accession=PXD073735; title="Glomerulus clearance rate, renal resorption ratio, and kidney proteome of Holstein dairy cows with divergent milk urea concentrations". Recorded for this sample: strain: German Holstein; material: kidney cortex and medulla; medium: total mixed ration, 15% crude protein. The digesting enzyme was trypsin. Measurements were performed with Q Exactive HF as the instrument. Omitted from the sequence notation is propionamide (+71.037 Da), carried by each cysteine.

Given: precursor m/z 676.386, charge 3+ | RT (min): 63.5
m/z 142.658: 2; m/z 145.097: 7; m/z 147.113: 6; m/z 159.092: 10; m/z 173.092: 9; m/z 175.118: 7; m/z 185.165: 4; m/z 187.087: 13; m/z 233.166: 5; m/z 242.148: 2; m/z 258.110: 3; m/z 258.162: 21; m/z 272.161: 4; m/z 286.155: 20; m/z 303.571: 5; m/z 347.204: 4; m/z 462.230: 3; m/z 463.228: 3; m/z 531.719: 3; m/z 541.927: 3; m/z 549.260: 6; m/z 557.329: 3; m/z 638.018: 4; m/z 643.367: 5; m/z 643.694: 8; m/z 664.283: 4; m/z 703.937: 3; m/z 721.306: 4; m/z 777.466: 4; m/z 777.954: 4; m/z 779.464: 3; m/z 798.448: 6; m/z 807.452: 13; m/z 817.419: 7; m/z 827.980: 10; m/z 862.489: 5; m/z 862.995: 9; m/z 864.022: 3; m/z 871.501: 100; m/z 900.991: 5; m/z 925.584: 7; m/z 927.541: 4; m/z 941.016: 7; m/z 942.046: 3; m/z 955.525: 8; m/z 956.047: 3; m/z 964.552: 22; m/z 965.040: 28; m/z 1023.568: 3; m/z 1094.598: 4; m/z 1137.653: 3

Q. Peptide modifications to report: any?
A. No, none to report.

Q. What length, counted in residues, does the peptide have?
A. Number of residues: 17.

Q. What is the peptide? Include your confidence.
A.
1. VWSTFLRPDLVRPALEK (99%)

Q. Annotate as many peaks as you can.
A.
y1 147.113
W immonium 159.092
a2 258.162
b2 286.155
y5 557.329
y16+++ 643.367
y12++ 703.937
y13++ 777.466
y14++ 827.980
y15-H2O++ 862.489
y15-NH3++ 862.995
y15++ 871.501
y8 925.584
b16++ 941.016
y16-H2O++ 955.525
y16-NH3++ 956.047
y16++ 964.552
y9-NH3 1023.568
y10 1137.653